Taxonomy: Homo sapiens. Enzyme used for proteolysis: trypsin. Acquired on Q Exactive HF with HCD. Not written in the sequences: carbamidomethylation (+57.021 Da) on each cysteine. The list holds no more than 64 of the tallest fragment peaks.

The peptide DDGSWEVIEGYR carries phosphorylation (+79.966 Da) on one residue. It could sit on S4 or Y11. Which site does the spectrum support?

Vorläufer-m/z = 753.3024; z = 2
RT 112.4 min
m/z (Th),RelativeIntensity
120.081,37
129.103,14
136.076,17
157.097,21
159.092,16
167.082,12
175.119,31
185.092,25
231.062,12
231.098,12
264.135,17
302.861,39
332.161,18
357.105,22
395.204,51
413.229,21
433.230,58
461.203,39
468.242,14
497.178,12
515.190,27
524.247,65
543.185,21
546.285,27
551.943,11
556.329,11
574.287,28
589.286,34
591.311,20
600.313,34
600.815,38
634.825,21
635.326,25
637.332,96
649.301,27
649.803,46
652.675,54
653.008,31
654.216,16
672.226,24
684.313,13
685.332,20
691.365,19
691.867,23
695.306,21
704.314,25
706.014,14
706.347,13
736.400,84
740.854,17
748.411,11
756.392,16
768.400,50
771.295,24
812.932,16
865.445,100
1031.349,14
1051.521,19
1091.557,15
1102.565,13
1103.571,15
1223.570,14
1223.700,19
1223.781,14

S4 carries the modification: DDGS[Phospho]WEVIEGYR. The ion evidence from y5+ at 637.332, y6+ at 736.400 and y7+ at 865.445 matches a modified S4 and not a modification on Y11.

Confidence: 0.99
Fragment annotation: 136.076 (immonium Y); 159.092 (immonium W); 175.119 (y1+); 231.062 (b2+); 357.105 (b4-H3PO4+); 395.204 (y3+); 524.247 (y4+); 543.185 (b5-H3PO4+); 589.286 (y10-H3PO4++); 637.332 (y5+); 672.226 (b6-H3PO4+); 704.314 (precursor-H3PO4++); 736.400 (y6+); 771.295 (b7-H3PO4+); 865.445 (y7+); 1051.521 (y8+)